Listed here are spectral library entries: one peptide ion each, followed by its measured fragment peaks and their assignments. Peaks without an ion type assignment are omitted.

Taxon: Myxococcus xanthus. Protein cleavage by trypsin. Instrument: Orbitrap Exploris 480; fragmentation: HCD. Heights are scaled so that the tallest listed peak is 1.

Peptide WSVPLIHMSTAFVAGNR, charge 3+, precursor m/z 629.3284
256.11;0.26 b2-H2O
274.12;0.24 b2
355.18;0.11 b3-H2O
417.22;0.40 y4
516.28;0.17 y5
595.79;0.37 y11^2+
663.36;0.28 y6
734.39;0.16 y7
757.39;1.00 y14^2+
806.93;0.16 y15^2+
835.44;0.14 y8
922.48;0.45 y9
1053.52;0.46 y10
1190.58;0.32 y11
Confidence: secure

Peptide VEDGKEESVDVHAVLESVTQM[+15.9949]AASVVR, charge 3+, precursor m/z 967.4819
274.19;0.16 y2
460.29;0.23 y4
529.26;0.12 b5
531.33;0.16 y5
602.36;0.23 y6
662.81;0.56 b12^2+
698.32;1.00 b13^2+
747.86;0.94 b14^2+
749.40;0.24 y7
804.40;0.48 b15^2+
857.44;0.19 y16^2+
868.92;0.66 b16^2+
877.46;0.30 y8
903.42;0.31 b17-H2O^2+
903.94;0.20 b17-NH3^2+
906.99;0.27 y17^2+
912.43;0.27 b17^2+
952.97;0.38 b18-H2O^2+
961.49;0.25 precursor-H2O^3+
973.46;0.12 b9
978.50;0.77 y9
1076.51;0.13 b20^2+
1077.56;0.26 y10
1088.48;0.41 b10
1100.60;0.14 y11-CH4SO
1150.06;0.15 b21^2+
1164.60;0.52 y11
1186.59;0.24 y22^2+
1187.56;0.27 b11
1229.64;0.13 y12-CH4SO
1293.66;0.52 y12
1342.73;0.17 y13-CH4SO
1406.73;0.56 y13
1505.79;0.31 y14
1576.85;0.19 y15
Confidence: secure

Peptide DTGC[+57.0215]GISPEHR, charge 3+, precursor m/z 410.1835
269.64;0.38 y4^2+
275.08;0.23 int(GC[+57.0215]G)
312.18;0.82 y2
313.16;0.40 y5^2+
389.21;0.13 y7-H2O^2+
398.21;0.15 y7^2+
506.74;0.29 y9^2+
520.25;0.23 y4-H2O
538.27;1.00 y4
625.30;0.92 y5
795.41;0.40 y7
Confidence: secure

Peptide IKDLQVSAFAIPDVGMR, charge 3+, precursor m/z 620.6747
337.67;0.31 y6^2+
363.18;0.06 y3
462.25;0.22 y4
577.27;0.09 y5
674.33;1.00 y6
697.42;0.03 b6
787.41;0.09 y7
855.49;0.07 b8
858.45;0.10 y8
1073.60;0.27 b10
Confidence: secure